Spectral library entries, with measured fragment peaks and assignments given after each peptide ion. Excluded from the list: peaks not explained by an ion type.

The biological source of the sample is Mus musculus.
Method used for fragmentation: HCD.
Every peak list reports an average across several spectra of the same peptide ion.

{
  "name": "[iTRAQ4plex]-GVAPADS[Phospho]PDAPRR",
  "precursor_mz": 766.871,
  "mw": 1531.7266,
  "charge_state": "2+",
  "peaks": [[112.087,38,"imm. R-NH3"],[145.108,66,"cleaved tag"],[174.137,34,"a1"],[175.119,227,"y1"],[202.132,117,"b1"],[273.205,124,"a2"],[301.200,264,"b2"],[344.243,81,"a3"],[372.237,601,"b3"],[428.272,61,"y3"],[481.300,81,"y4-H2O"],[482.290,39,"y4-NH3"],[499.311,248,"y4"],[532.269,70,"y10-H3PO4++"],[540.329,48,"b5"],[567.789,44,"y11-H3PO4++"],[655.355,257,"b6"],[711.393,77,"y6"],[717.883,1000,"precursor-H3PO4++"],[724.377,91,"b7-H3PO4"],[780.412,217,"y7-H3PO4"],[878.392,57,"y7"],[936.457,103,"b9-H3PO4"],[1063.530,177,"y10-H3PO4"],[1134.571,44,"y11-H3PO4"]]
}
How sure: 0.99

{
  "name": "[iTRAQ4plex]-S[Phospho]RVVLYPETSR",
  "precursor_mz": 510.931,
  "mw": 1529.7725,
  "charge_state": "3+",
  "peaks": [[136.075,619,"imm. Y"],[175.118,115,"y1"],[199.108,36,"int. PE-CO"],[227.101,47,"int. PE"],[234.608,74,"b2++"],[284.141,206,"b3++"],[284.687,36,"b4-H3PO4++"],[295.150,233,"y5++"],[328.149,36,"int. PET"],[333.676,287,"b4++"],[341.230,55,"b5-H3PO4++"],[363.197,165,"y3"],[390.218,122,"b5++"],[474.232,34,"y4-H2O"],[492.240,164,"y4"],[567.276,83,"b3"],[568.368,163,"b4-H3PO4"],[571.279,36,"y5-H2O"],[572.264,55,"y5-NH3"],[589.292,1000,"y5"],[666.344,185,"b4"],[681.451,356,"b5-H3PO4"],[752.355,182,"y6"],[779.424,87,"b5"],[844.514,111,"b6-H3PO4"],[865.439,98,"y7"]]
}
How sure: 0.99

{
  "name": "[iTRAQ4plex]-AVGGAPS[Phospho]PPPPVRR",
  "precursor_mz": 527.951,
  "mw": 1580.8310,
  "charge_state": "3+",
  "peaks": [[145.109,160,"cleaved tag"],[175.119,360,"y1"],[188.151,161,"a1"],[216.146,235,"b1"],[287.220,50,"a2"],[312.701,144,"y5++"],[315.215,98,"b2"],[361.227,233,"y6++"],[372.238,62,"b3"],[409.754,212,"y7++"],[429.258,425,"b4"],[450.283,142,"int. PPVR"],[472.301,231,"a5"],[492.791,93,"y9-H3PO4++"],[495.292,481,"precursor-H3PO4+++"],[500.295,1000,"b5"],[547.336,152,"int. PPPVR"],[585.331,164,"y12-H3PO4++"],[607.369,123,"y5-NH3"],[624.394,383,"y5"],[634.865,169,"y13-H3PO4++"],[666.370,107,"b7-H3PO4"],[704.422,185,"y6-NH3"],[721.447,387,"y6"]]
}
How sure: 0.99

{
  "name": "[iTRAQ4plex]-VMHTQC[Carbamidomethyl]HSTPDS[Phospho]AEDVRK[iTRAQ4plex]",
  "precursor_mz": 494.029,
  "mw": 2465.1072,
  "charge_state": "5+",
  "peaks": [[110.071,164,"imm. H"],[256.641,74,"b3++"],[273.696,1000,"y3++"],[291.213,50,"y1"],[346.828,102,"b7+++"],[371.196,40,"b5++"],[375.841,124,"b8+++"],[414.195,179,"y9+++"],[431.250,67,"y6++"],[465.761,239,"y7-H3PO4++"],[505.743,112,"y7-H2O++"],[514.749,48,"y7++"],[519.741,140,"b7++"],[523.273,250,"y8-H3PO4++"],[546.385,55,"y3"],[554.250,120,"b8-H2O++"],[571.800,626,"y9-H3PO4++"],[604.776,76,"b9-H2O++"],[613.775,42,"b9++"],[620.790,185,"y9++"],[622.326,45,"y10-H3PO4++"],[695.186,50,"int. PDS[Phospho]AED"]]
}
How sure: 0.98